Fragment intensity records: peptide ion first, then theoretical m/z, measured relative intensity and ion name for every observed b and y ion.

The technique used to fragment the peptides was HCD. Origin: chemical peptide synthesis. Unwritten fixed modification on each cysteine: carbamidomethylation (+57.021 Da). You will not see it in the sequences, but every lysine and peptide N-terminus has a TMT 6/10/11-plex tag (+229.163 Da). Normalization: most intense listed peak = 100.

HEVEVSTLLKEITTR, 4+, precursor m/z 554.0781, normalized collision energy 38
peak 175.119 9 (y(1))
peak 184.118 4 (b(1)²⁺)
peak 248.639 26 (b(2)²⁺)
peak 276.167 2 (y(2))
peak 298.174 29 (b(3)²⁺)
peak 362.695 67 (b(4)²⁺)
peak 367.229 32 (b(1))
peak 377.214 11 (y(3))
peak 412.229 12 (b(5)²⁺)
peak 455.745 4 (b(6)²⁺)
peak 488.803 26 (y(6)²⁺)
peak 490.298 11 (y(4))
peak 496.272 57 (b(2))
peak 545.345 48 (y(7)²⁺)
peak 595.340 24 (b(3))
peak 601.887 35 (y(8)²⁺)
peak 616.361 3 (y(14)³⁺)
peak 619.341 9 (y(5))
peak 652.411 40 (y(9)²⁺)
peak 680.398 1 (b(14)³⁺)
peak 695.927 100 (y(10)²⁺)
peak 724.383 45 (b(4))
peak 745.461 29 (y(11)²⁺)
peak 809.982 19 (y(12)²⁺)
peak 823.451 6 (b(5))
peak 910.483 2 (b(6))

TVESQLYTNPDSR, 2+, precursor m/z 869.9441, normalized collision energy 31
peak 175.119 9 (y(1))
peak 262.151 100 (y(2))
peak 331.218 18 (b(1))
peak 430.286 12 (b(2))
peak 474.231 10 (y(4))
peak 559.329 18 (b(3))
peak 588.274 4 (y(5))
peak 646.361 6 (b(4))
peak 689.321 6 (y(6))
peak 774.419 17 (b(5))
peak 852.385 8 (y(7))
peak 887.504 17 (b(6))
peak 965.469 5 (y(8))
peak 1050.567 10 (b(7))
peak 1093.527 3 (y(9))
peak 1151.615 6 (b(8))
peak 1180.559 10 (y(10))
peak 1265.657 9 (b(9))
peak 1309.602 7 (y(11))
peak 1408.670 7 (y(12))
peak 1477.737 13 (b(11))
peak 1564.769 2 (b(12))

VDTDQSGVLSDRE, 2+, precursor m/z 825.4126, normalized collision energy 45
peak 148.060 12 (y(1))
peak 304.162 100 (y(2))
peak 329.239 31 (b(1))
peak 419.188 8 (y(3))
peak 444.266 77 (b(2))
peak 506.221 15 (y(4))
peak 545.313 16 (b(3))
peak 619.305 7 (y(5))
peak 660.340 78 (b(4))
peak 718.373 7 (y(6))
peak 775.394 11 (y(7))
peak 788.399 14 (b(5))
peak 862.427 12 (y(8))
peak 875.431 17 (b(6))
peak 932.452 45 (b(7))
peak 990.485 25 (y(9))
peak 1031.521 10 (b(8))
peak 1206.560 14 (y(11))